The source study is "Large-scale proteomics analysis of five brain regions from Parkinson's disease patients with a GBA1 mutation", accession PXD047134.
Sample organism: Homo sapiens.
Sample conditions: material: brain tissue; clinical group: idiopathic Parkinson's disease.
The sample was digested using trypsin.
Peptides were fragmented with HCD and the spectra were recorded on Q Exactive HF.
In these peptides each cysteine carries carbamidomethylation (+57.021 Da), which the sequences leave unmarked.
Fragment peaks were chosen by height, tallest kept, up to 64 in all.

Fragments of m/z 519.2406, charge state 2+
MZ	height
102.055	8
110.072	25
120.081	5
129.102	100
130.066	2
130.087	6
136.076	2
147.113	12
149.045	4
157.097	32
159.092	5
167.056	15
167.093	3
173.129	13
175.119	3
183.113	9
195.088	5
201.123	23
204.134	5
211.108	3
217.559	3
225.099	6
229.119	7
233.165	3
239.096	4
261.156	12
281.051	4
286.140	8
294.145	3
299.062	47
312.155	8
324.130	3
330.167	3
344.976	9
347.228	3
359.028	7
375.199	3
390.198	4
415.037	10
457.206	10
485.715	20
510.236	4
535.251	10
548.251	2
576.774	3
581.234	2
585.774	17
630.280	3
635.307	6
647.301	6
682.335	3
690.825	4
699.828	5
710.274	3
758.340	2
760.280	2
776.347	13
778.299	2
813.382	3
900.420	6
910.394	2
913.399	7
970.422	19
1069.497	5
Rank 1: HSMGYDSLK (90%)
PTMs: none; Chemical formula: C44H68N12O15S; Precursor mass error: +1.8 ppm; Matched intensity: 29%; Bonds covered: 5 of 8; Protein: Neuroserpin (SERPINI1, Q99574); Protein positions: 74-82; Organism: Homo sapiens; Precursor neutral mass: 1036.467 Da
What each peak is: 129.10 y1-H2O, 110.07 imm H, 147.11 y1, 130.09 y1-NH3, 225.10 b2, 900.42 y8, 510.24 precursor-H2O++, 813.38 y7, 347.23 y3, 682.34 y6, 136.08 imm Y, 760.28 b7-H2O
Likely also present: GVEVTVGHEQEEGGK/3 at m/z 518.92, with 157.10 b2, 204.13 y2, 261.16 y3, 286.14 b3, 390.20 y4, 647.30 y6, 776.35 y7, 913.40 y8, 970.42 y9, 1069.50 y10